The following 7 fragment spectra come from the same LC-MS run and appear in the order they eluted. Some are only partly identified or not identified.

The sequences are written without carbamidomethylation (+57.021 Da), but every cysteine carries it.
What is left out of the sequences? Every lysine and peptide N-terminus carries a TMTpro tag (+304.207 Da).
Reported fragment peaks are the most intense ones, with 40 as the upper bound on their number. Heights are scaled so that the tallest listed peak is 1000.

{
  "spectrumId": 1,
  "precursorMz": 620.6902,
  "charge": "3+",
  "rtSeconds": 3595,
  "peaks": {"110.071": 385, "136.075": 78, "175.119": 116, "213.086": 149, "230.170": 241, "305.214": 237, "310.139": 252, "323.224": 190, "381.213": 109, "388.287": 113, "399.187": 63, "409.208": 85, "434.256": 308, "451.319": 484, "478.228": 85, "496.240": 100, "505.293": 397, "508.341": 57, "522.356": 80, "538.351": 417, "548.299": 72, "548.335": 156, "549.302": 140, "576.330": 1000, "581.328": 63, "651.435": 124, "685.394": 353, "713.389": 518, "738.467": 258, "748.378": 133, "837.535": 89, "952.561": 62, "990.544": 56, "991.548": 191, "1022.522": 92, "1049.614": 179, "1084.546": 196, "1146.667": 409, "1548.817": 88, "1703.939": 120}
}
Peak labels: b3 576.33, b4 713.39, y1 451.32, y2 538.35, y8 1146.67, b2 505.29, immonium H 110.07, a4 685.39, b1 434.26, y4 738.47, int(PPD) 310.14, cleaved tag 305.21, y7 1049.61, a3 548.34, int(PD) 213.09, y3 651.44, int(PPDVS) 496.24, b7 1022.52, y5 837.54, int(PPDV) 409.21, int(PDVS) 399.19, y6 952.56
First choice: EAAHPPDVSISK as its M+1 isotope
Confidence in the match: 0.99
Chemical formula: C70[13C]14H137N17[15N]4O25; Backbone bonds with an ion: 11 of 11; Source protein: Transforming acidic coiled-coil-containing protein 2 (Tacc2, Q9JJG0); Organism: Mus musculus

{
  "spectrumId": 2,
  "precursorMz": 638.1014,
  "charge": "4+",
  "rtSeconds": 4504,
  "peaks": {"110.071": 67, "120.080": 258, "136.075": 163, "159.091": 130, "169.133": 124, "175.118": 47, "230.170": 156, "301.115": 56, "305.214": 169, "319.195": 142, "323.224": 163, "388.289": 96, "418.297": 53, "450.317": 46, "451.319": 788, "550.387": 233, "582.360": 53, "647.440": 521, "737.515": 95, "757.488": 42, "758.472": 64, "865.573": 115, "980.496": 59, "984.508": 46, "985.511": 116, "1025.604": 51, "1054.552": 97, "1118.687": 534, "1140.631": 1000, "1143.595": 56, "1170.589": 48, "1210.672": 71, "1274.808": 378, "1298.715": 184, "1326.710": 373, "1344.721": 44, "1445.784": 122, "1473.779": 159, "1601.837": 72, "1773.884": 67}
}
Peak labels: b4 1140.63, y1 451.32, y3 647.44, b5 1326.71, immonium F 120.08, y2 550.39, a5 1298.72, cleaved tag 305.21, b6 1473.78, immonium W 159.09, a6 1445.78, b2 865.57, b1 737.52, b7 1601.84, b9 1773.88, y4-NH3 758.47, int(QGD) 301.12, b3 1025.60, y4-H2O 757.49
First choice: KQCDWFQGDQPVK as its M+1 isotope
Confidence in the match: 0.99
Chemical formula: C96[13C]21H181N23[15N]6O31S; Backbone bonds with an ion: 11 of 12; Source protein: Collagen alpha-3(VI) chain (Col6a3, E9PWQ3); Organism: Mus musculus

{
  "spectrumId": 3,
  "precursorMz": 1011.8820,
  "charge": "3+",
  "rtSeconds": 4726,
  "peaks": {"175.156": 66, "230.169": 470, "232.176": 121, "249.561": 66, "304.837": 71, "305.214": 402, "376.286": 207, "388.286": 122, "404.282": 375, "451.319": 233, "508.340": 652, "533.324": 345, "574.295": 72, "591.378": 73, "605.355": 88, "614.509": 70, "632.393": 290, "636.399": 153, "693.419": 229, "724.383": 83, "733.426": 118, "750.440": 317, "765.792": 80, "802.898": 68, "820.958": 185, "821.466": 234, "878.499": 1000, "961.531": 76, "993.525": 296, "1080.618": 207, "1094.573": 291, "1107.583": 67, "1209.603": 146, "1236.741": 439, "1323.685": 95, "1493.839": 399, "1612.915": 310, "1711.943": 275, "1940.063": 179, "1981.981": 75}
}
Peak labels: y7 878.50, y2 508.34, b6 1236.74, cleaved tag 305.21, b8 1493.84, b1 404.28, b2 533.32, y5 750.44, y8 993.53, y9 1094.57, b3 632.39, b10 1711.94, b9++ isotope 821.47, y1 451.32, y4 693.42, a1 376.29, b9++ 820.96, b12 1940.06, y3 636.40, y10 1209.60, int(GKD) 605.36, b12-H2O++ 961.53
First choice: VEVGKDQEFAIDTN(+0.98)GAGGQGK
Confidence in the match: 0.99
Chemical formula: C113[13C]21H216N28[15N]6O44; Backbone bonds with an ion: 16 of 20; Source protein: Filamin-B (Flnb, Q80X90); Organism: Mus musculus

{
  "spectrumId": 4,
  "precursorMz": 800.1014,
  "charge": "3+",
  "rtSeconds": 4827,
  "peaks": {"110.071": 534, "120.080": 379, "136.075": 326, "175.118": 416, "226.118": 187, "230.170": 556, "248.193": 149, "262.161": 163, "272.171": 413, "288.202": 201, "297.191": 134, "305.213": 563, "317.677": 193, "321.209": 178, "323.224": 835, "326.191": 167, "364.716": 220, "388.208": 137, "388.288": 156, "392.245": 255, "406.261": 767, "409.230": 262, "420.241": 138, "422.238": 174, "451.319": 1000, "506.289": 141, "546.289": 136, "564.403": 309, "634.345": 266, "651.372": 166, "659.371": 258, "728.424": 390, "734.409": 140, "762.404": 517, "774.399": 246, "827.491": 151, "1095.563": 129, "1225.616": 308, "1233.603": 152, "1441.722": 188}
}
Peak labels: y1 451.32, cleaved tag 305.21, b4 762.40, y2 564.40, b3 634.35, b1 392.25, b2 506.29, a4 734.41
First choice: SNQQLEQDLNLMDIK as its M+1 isotope
Confidence in the match: 0.60
Next best: SNQQLEQDLN(+0.98)LMDIK (0.05)

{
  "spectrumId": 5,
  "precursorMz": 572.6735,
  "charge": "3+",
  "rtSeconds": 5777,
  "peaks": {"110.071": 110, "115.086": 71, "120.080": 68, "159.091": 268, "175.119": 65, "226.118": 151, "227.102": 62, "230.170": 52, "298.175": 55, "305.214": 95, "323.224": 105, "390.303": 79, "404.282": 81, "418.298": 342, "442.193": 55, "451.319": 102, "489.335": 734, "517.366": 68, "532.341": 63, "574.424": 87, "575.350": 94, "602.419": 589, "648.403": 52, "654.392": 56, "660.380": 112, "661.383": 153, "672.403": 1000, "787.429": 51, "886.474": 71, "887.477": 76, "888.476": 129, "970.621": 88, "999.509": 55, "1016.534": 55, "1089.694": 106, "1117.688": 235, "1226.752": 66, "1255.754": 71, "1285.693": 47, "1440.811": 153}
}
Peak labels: y6 672.40, b2 489.34, b3 602.42, b1 418.30, int(PQ) 226.12, y8 888.48, cleaved tag 305.21, y5 575.35, a3 574.42, a1 390.30, y1 175.12, y6-H2O 654.39, y9 1016.53, int(PQTD) 442.19, y9-NH3 999.51, int(PSL) 298.18, y7 787.43
First choice: LALPQTDPSLLSR as its M+1 isotope
Confidence in the match: 0.99
Chemical formula: C70[13C]7H132N18[15N]2O23; Backbone bonds with an ion: 9 of 12; Source protein: HEAT repeat-containing protein 1 (Heatr1, G3X9B1); Organism: Mus musculus

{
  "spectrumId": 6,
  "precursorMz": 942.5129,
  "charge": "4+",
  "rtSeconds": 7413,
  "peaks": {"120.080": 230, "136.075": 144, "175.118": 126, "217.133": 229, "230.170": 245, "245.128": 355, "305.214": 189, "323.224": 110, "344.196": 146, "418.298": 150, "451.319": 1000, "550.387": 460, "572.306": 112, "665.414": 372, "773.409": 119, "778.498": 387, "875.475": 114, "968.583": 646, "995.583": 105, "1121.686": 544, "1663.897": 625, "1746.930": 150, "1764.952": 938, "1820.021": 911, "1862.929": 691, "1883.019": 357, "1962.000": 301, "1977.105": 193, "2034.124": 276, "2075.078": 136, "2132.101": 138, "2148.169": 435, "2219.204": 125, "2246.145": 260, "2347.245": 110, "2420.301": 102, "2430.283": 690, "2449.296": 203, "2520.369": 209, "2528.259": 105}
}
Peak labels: y1 451.32, b13-H3PO4 1764.95, b13 1862.93, b6-H3PO4 968.58, y7 1121.69, y2 550.39, b17-H3PO4 2148.17, y4 778.50, y3 665.41, int(PF) 245.13, b14 1962.00, b16-H3PO4 2034.12, b17 2246.15, immonium F 120.08, int(PF-CO) 217.13, b20-H3PO4 2449.30, b15-H3PO4 1977.11, cleaved tag 305.21, b1 418.30, int(VPF) 344.20, b16 2132.10, b15 2075.08, b18-H3PO4 2219.20, int(PFVLD) 572.31
First choice: IERPVS(+79.97)PLRDAEDVLGNAETVPFVLDVK
Confidence in the match: 0.80

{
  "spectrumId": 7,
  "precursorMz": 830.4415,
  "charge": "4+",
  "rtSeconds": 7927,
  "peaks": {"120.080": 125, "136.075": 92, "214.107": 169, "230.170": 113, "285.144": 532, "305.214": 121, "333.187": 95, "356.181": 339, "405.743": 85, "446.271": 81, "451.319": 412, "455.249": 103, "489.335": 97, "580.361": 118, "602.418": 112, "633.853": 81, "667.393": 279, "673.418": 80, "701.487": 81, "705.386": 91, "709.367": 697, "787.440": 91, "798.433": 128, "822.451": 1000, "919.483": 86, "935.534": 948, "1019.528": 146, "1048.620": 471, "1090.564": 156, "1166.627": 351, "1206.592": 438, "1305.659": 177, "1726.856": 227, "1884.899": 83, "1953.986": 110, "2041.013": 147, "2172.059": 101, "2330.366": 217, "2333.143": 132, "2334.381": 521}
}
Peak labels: none made
First choice: unknown

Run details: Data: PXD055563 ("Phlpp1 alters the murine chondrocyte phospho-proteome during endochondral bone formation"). Sample species: Mus musculus. Sample details: material: chondrocytes; extract: total protein (unenriched); fraction: 11. The peptides result from digestion with trypsin. The instrument in this experiment was Orbitrap Fusion Lumos.